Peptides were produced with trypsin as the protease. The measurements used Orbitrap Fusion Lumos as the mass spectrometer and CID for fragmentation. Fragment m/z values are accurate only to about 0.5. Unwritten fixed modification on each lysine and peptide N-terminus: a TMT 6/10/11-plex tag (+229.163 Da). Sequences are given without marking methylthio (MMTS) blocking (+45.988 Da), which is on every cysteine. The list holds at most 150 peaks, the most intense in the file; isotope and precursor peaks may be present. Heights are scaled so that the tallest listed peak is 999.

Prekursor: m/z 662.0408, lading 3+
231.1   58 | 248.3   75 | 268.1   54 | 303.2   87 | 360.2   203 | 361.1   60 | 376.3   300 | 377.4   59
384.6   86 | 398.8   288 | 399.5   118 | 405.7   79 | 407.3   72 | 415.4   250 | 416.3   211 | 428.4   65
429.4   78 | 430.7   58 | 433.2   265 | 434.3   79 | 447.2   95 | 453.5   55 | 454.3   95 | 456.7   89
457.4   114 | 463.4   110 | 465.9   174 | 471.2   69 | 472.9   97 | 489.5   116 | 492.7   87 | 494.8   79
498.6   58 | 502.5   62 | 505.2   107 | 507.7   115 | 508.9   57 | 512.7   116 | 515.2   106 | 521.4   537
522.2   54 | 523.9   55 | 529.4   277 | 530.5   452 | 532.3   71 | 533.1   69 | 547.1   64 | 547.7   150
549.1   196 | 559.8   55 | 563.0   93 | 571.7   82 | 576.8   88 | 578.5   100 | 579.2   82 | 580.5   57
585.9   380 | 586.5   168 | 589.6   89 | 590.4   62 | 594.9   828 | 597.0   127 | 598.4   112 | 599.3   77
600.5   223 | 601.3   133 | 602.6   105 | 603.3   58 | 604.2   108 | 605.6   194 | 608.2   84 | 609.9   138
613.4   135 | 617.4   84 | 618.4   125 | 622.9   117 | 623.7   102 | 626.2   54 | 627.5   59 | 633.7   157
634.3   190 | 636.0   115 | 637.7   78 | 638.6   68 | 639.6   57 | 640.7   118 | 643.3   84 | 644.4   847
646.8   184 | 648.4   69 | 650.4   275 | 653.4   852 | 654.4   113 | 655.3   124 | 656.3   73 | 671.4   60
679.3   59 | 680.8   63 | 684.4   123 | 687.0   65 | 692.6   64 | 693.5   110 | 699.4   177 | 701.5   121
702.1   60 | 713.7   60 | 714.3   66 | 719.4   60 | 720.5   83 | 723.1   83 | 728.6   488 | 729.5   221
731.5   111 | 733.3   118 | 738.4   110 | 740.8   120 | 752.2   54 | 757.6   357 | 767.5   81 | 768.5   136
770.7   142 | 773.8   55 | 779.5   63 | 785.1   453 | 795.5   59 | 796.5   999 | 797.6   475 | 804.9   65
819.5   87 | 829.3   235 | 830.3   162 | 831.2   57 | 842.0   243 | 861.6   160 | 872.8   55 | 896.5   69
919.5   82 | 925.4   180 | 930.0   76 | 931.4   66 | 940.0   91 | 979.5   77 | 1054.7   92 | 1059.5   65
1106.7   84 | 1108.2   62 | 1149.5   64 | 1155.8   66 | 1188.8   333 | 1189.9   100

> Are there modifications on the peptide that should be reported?
Modifications to report: none.

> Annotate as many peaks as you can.
- y2 +QR, 303.2
- y4 +LI, 529.4
- y5 +A, 600.5
- y6 +V, 699.4
- y7 +P, 796.5
- y8^2 +E, 463.4
- y9 +E, 1054.7
- y10^2 +T, 578.5
- y11^2 +W, 671.4
- b2 +VV, 428.4
- b6, 829.3
- b8 +TE, 1059.5
- b8^2, 530.5
- b9 +E, 1188.8
- b9^2, 594.9
- b12^2 +PVA, 728.6
- b13^2 +L, 785.1
- b8-H2O^2, 521.4
- b9-H2O^2, 585.9
- b5 or b10^2, 643.3
- y7 M+1, 797.6
- b6 M+1, 830.3
- b9 M+1, 1189.9

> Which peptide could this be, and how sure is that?
VVSAGWTEEPVALIQR
Conf.: almost certain, 99%

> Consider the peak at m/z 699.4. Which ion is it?
The peak at m/z 699.4 is assigned to y6, which represents the last 6 residues (VALIQR), charge 1+.

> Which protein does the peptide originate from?
Lysosomal-trafficking regulator (LYST, Q99698), residues 310 to 325.

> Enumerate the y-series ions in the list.
y2, y4, y5, y6, y7, y8, y9, y10 and y11.

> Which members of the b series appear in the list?
b2, b6, b8, b9, b12 and b13.